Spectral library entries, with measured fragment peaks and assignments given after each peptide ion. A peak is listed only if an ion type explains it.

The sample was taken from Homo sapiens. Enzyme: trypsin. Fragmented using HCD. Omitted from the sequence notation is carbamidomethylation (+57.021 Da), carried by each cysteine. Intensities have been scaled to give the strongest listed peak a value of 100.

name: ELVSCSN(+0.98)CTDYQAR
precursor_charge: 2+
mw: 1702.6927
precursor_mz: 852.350
Mz: [1362.504, 1275.466, 1115.439, 1098.422, 1097.411, 1028.399, 913.374, 753.347, 681.753, 652.300, 638.236, 537.275, 411.221, 374.214, 342.201, 324.192, 248.069, 246.156, 243.133, 225.122, 215.138, 187.107, 175.119, 133.043]
RelativeIntensity: [67, 32, 71, 13, 4, 32, 16, 15, 7, 7, 19, 25, 14, 12, 16, 22, 24, 24, 100, 16, 69, 5, 20, 5]
annotation: ["y11", "y10", "y9", "y9-NH3", "y9-H2O", "y8", "y7", "y6", "y11++", "y5", "y10++", "y4", "b4-H2O", "y3", "b3", "b3-H2O", "int. SC", "y2", "b2", "b2-H2O", "a2", "int. VS", "y1", "imm C(cam)"]
Chance of being right: 0.99